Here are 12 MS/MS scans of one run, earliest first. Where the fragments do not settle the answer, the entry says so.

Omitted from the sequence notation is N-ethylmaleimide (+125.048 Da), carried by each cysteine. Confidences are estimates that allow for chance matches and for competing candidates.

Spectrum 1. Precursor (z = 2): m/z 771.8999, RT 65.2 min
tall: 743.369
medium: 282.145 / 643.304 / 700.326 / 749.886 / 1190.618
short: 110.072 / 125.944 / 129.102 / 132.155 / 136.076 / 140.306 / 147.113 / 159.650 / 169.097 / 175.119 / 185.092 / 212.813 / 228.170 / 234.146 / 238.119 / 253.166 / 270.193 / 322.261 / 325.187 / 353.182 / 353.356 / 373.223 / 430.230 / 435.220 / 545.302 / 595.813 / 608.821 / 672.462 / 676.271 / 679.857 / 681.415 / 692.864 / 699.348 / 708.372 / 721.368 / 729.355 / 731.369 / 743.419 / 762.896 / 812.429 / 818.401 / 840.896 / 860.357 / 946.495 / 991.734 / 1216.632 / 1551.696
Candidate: (+26)-TGPAPFKSPAQSGGSK (85%)
Precursor error: +0.9 ppm; Matched intensity: 33%; Protein match: Adenylyl cyclase-associated protein (capt, Q9VPX6)
Fragment ions: 129.102: y1-H2O; 147.113: y1; 185.092: b2; 234.146: y2; 282.145: b3; 325.187: a4; 353.182: b4; 373.223: internal-PFK; 435.220: y5; 595.813: y12^2; 679.857: y14^2; 708.372: y15^2; 731.369: y8; 762.896: precursor-H2O^2; 812.429: b8; 818.401: y9; 946.495: y10; 1190.618: y12

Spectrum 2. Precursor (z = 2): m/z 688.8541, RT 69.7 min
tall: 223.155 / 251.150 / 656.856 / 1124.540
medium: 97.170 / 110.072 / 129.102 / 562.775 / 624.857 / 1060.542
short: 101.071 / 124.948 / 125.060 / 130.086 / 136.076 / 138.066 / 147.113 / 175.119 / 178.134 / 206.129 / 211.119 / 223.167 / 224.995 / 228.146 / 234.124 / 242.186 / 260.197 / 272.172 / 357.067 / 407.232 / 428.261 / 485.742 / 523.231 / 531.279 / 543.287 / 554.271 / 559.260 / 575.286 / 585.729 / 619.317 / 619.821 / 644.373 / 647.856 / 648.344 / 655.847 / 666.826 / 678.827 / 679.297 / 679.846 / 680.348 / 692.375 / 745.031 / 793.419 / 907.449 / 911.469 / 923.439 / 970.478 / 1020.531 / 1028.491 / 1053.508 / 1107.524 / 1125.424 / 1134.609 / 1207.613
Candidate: HLPSM(ox)TYTPVGR picked at isotope +2 (90%)
Elemental formula: C60H95N17O18S; Matched intensity: 60%; Protein match: Protein argonaute-1 (AGO1, Q32KD4)
Fragment ions: 110.072: imm(H); 136.076: imm(Y); 175.119: y1; 223.155: a2; 251.150: b2; 428.261: y4; 562.775: y10^2; 619.317: y11^2; 619.821: y11^2 isotope; 655.847: precursor-CH4SO^2; 692.375: y6; 793.419: y7; 923.439: y8-NH3; 1060.542: y10-CH4SO; 1107.524: y10-NH3; 1124.540: y10

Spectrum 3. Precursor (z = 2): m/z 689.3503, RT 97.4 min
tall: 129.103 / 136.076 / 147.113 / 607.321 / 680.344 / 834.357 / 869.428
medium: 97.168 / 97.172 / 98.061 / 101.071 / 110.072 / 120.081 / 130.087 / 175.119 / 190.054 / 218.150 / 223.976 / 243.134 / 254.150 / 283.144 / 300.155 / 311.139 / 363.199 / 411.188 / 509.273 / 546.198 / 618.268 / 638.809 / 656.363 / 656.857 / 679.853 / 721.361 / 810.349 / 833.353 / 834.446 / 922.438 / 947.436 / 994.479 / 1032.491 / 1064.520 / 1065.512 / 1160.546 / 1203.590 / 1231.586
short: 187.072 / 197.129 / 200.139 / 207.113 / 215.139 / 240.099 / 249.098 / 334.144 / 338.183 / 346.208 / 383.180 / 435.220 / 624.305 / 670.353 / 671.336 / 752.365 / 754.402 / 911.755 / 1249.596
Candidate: (ac)-LRQWQDYQAK (55%)
Fragment ions: 101.071: imm(Q); 129.103: y1-H2O; 130.087: y1-NH3; 136.076: imm(Y); 147.113: y1; 200.139: y2-H2O; 218.150: y2; 346.208: y3; 435.220: b6^2; 509.273: y4; 624.305: y5; 680.344: precursor-H2O^2; 752.365: y6; 754.402: b5; 869.428: b6; 1032.491: b7; 1160.546: b8; 1203.590: a9; 1231.586: b9

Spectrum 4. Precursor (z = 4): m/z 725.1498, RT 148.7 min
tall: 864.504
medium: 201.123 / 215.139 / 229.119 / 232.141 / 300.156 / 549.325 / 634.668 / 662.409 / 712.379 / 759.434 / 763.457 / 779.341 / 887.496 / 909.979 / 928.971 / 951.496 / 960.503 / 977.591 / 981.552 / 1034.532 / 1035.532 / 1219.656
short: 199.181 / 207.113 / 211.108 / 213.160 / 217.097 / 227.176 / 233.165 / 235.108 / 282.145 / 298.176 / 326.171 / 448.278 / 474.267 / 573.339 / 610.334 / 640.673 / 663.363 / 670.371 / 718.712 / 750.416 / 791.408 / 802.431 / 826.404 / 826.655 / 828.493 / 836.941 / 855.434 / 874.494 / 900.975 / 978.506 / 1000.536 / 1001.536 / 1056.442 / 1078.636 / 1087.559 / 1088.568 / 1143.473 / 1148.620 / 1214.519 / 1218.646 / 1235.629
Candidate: ITEIKTEFKEPVTSSQTITTITTTVK picked at isotope +1 (90%)
Elemental formula: C128H218N30O45; Matched intensity: 51%; Protein match: Short stop, isoform H (shot, A1Z9J3)
Fragment ions: 201.123: internal-VT; 215.139: b2; 298.176: internal-PVT; 326.171: b3-H2O; 448.278: y4; 549.325: y5; 610.334: b10^2; 640.673: b17^3; 662.409: y6; 763.457: y7; 802.431: b14^2; 836.941: b15-H2O^2; 864.504: y8; 900.975: b16-H2O^2; 909.979: b16^2; 951.496: b17-H2O^2; 960.503: b17^2; 977.591: y9; 1078.636: y10; 1219.656: b10

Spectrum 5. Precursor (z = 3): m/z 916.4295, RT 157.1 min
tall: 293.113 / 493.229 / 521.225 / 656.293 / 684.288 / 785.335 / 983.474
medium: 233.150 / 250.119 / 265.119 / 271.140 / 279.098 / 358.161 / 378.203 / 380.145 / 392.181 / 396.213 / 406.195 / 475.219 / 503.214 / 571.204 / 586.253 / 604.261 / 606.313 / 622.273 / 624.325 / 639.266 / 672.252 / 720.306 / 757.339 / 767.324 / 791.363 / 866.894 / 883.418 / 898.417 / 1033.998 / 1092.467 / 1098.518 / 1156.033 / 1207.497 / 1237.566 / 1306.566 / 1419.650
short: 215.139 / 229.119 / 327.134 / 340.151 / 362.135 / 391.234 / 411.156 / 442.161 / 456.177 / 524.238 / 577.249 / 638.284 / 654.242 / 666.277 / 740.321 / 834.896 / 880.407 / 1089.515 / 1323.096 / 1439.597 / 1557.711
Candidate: VGNYDETPAQLHLVDWDTGQNSER picked at isotope +3 (90%)
Elemental formula: C117H174N34O43; Matched intensity: 20%
Fragment ions: 271.140: b3; 791.363: y7; 983.474: y17^2; 1033.998: y18^2; 1089.515: y19-H2O^2; 1092.467: y9; 1098.518: y19^2; 1156.033: y20^2; 1207.497: y10; 1237.566: y21^2; 1306.566: y11; 1323.096: y23^2; 1419.650: y12

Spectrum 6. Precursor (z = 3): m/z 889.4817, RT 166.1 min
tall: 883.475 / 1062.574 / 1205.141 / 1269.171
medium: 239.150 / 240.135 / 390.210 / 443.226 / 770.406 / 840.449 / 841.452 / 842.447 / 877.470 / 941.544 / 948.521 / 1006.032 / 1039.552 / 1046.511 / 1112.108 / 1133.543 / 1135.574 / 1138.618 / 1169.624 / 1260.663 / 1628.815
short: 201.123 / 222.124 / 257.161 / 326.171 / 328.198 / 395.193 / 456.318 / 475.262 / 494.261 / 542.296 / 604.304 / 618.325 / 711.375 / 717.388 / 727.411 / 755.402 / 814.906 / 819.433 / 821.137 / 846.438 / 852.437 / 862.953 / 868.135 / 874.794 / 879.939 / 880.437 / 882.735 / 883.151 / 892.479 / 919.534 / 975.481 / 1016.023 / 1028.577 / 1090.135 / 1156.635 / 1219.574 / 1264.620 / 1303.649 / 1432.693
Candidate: KQADVLDLVNRQEQSPLLLDSQR picked at isotope +1 (99%)
Elemental formula: C113H193N35O39; Matched intensity: 61%
Fragment ions: 239.150: b2-H2O; 240.135: b2-NH3; 257.161: b2; 328.198: b3; 390.210: y3; 443.226: b4; 542.296: b5; 618.325: y5; 755.402: b13^2; 770.406: b7; 819.433: b14^2; 842.447: y14^2; 862.953: b15^2; 883.151: precursor-H2O^3; 941.544: y8; 948.521: y16^2; 1006.032: y17^2; 1028.577: y9; 1062.574: y18^2; 1112.108: y19^2; 1138.618: b20^2; 1156.635: y10; 1169.624: y20^2; 1205.141: y21^2; 1260.663: y22-NH3^2; 1269.171: y22^2

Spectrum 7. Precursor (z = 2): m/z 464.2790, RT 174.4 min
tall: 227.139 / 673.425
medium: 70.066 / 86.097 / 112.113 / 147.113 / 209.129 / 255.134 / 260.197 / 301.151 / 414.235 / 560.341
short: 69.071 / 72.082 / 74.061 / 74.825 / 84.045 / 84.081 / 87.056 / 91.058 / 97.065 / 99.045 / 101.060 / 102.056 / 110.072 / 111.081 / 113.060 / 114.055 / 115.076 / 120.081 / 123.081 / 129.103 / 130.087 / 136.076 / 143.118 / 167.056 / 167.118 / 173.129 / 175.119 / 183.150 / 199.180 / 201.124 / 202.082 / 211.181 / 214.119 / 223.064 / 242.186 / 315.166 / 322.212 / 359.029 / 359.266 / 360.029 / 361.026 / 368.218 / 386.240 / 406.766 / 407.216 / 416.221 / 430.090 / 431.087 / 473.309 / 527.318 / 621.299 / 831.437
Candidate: (+26)-DLISNVLK (75%)
Fragment ions: 72.082: imm(V); 84.081: imm(K-NH3); 86.097: imm(L/I); 87.056: imm(N); 114.055: a1; 129.103: y1-H2O; 130.087: y1-NH3; 147.113: y1; 173.129: internal-IS-CO; 201.124: internal-IS; 202.082: internal-SN; 214.119: internal-NV; 227.139: a2; 242.186: y2-H2O; 255.134: b2; 260.197: y2; 301.151: internal-SNV; 315.166: internal-ISN; 359.266: y3; 368.218: b3; 414.235: internal-ISNV; 473.309: y4; 560.341: y5; 673.425: y6

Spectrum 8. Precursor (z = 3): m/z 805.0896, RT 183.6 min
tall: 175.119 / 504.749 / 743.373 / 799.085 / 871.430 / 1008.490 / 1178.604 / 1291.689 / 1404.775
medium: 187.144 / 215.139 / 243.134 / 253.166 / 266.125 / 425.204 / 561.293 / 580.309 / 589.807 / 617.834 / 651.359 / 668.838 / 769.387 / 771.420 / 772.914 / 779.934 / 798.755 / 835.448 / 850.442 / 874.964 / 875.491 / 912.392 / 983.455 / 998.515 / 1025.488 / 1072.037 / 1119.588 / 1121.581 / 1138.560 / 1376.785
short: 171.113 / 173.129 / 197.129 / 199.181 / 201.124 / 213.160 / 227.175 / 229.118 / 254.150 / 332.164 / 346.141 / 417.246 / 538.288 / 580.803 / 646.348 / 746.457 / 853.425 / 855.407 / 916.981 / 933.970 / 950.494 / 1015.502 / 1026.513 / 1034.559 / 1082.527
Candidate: LRLYSLETSDLIHQYYLER picked at isotope +1 (99%)
Elemental formula: C110H170N28O33; Matched intensity: 79%; Protein match: Protein unc-13 homolog 4B (stac, Q9VBY8)
Fragment ions: 173.129: internal-SL-CO; 175.119: y1; 199.181: internal-LI-CO; 201.124: internal-SL; 215.139: internal-LE-CO; 227.175: internal-LI; 229.118: internal-DL; 243.134: internal-LE; 253.166: b2-NH3; 266.125: internal-HQ; 417.246: y3; 504.749: y7^2; 561.293: y8^2; 580.309: y4; 580.803: b10-H2O^2; 589.807: b10^2; 617.834: y9^2; 646.348: b11^2; 743.373: y5; 746.457: b6; 769.387: y12^2; 771.420: b13^2; 798.755: precursor-H2O^3; 799.085: precursor-NH3^3; 835.448: b14^2; 853.425: y6-H2O; 871.430: y6; 875.491: b7; 916.981: b15^2; 933.970: y15^2; 998.515: b16^2; 1008.490: y7; 1015.502: y16^2; 1072.037: y17^2; 1121.581: y8; 1178.604: b10; 1291.689: b11; 1376.785: a12; 1404.775: b12

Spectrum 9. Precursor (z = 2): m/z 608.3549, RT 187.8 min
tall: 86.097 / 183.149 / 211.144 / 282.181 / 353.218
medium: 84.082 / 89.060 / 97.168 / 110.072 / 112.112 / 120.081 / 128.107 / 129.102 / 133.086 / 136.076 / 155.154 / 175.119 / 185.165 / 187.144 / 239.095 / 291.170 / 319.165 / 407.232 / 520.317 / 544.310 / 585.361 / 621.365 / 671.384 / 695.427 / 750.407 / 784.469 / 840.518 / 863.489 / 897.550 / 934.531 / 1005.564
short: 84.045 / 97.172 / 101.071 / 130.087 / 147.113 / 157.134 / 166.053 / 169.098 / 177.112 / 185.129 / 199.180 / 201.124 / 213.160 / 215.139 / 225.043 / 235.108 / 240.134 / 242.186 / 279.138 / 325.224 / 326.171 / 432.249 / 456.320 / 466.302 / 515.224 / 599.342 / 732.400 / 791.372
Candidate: (+26)-IAAAIETLKLM(ox) (85%)
Precursor error: +0.7 ppm; Matched intensity: 60%
Fragment ions: 84.045: imm(E-H2O); 84.082: imm(K-NH3); 86.097: imm(L/I); 112.112: a1; 157.134: internal-AI-CO; 166.053: y1; 183.149: a2; 185.129: internal-AI; 211.144: b2; 215.139: y2-CH4SO; 242.186: internal-LK; 279.138: y2; 282.181: b3; 325.224: a4; 353.218: b4; 407.232: y3; 432.249: y7^2; 456.320: y4-CH4SO; 466.302: b5; 520.317: y4; 621.365: y5; 732.400: y6-H2O; 750.407: y6; 863.489: y7; 934.531: y8; 1005.564: y9

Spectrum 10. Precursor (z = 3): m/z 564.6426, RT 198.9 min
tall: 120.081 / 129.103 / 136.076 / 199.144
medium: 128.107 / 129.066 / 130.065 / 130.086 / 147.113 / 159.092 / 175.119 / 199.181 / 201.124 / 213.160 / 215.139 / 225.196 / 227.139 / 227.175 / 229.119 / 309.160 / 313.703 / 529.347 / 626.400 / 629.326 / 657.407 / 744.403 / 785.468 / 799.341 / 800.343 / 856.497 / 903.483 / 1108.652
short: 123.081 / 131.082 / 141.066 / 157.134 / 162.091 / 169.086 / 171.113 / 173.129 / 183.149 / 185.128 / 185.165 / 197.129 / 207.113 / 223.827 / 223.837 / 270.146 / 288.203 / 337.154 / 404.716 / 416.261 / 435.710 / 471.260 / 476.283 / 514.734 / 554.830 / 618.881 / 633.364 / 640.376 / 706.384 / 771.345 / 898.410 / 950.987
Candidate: (+26)-FYEKEIAQQLQLR (85%)
Precursor error: +1.0 ppm; Matched intensity: 30%; Protein match: procollagen-proline 4-dioxygenase (PH4alphaEFB, Q9VA69)
Fragment ions: 120.081: imm(F); 136.076: imm(Y); 175.119: y1; 288.203: y2; 309.160: a2; 337.154: b2; 416.261: y3; 529.347: y4; 640.376: y5-NH3; 657.407: y5; 785.468: y6; 856.497: y7

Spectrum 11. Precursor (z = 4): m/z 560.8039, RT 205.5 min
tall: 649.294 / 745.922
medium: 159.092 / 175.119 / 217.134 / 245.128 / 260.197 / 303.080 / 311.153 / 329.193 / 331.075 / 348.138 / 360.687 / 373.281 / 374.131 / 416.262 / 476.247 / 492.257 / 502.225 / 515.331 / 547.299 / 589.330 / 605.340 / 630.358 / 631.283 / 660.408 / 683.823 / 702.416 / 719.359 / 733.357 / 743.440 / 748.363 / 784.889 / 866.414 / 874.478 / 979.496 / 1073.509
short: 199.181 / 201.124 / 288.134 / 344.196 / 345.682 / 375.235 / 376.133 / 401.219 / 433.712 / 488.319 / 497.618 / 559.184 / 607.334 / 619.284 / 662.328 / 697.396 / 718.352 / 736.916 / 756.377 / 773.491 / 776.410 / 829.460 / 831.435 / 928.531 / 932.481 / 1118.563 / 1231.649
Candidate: SGNDKFVPYRDSVLTWLLK picked at isotope +2 (99%)
Elemental formula: C104H160N26O29; Matched intensity: 41%
Fragment ions: 159.092: imm(W); 260.197: y2; 344.196: internal-FVP; 373.281: y3; 374.131: b4; 401.219: internal-LTW; 497.618: y12^3; 502.225: b5; 619.284: internal-PYRDS; 631.283: b6-H2O; 649.294: b6; 660.408: y5; 683.823: b12^2; 697.396: y11^2; 718.352: internal-PYRDSV; 719.359: internal-PYRDSV isotope; 733.357: b13^2; 736.916: y12-H2O^2; 745.922: y12^2; 748.363: b7; 773.491: y6

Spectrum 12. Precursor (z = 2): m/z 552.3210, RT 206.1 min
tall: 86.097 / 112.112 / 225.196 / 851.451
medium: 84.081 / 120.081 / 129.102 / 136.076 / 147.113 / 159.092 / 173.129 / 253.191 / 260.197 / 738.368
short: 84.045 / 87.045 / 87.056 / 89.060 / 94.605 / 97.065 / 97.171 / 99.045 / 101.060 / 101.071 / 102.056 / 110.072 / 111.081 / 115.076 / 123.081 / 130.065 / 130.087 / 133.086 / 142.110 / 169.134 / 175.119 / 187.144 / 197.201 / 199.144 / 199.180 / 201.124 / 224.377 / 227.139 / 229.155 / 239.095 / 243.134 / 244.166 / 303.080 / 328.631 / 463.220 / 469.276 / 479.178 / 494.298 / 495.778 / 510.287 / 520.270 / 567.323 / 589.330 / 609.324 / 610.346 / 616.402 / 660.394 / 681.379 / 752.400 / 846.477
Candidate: (+26)-LLLEDAYIK (80%)
Fragment ions: 84.045: imm(E-H2O); 84.081: imm(K-NH3); 86.097: imm(L/I); 102.056: imm(E); 112.112: a1; 129.102: y1-H2O; 130.087: y1-NH3; 136.076: imm(Y); 147.113: y1; 225.196: a2; 243.134: internal-LE; 253.191: b2; 260.197: y2; 463.220: internal-DAYI; 479.178: internal-EDAY; 494.298: y4; 609.324: y5; 610.346: b5; 681.379: b6; 738.368: y6; 851.451: y7

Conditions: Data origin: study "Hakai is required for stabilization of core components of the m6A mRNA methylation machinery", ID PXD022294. The sample under study is from Drosophila melanogaster. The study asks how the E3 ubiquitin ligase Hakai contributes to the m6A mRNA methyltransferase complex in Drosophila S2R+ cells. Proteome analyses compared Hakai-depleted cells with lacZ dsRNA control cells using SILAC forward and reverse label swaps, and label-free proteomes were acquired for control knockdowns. Sample conditions: strain: S2R+; material: cells; genotype: control knockdown (lacZ dsRNA). Digestion of the proteins employed trypsin. Precursors were fragmented using HCD; instrument: Q Exactive Plus.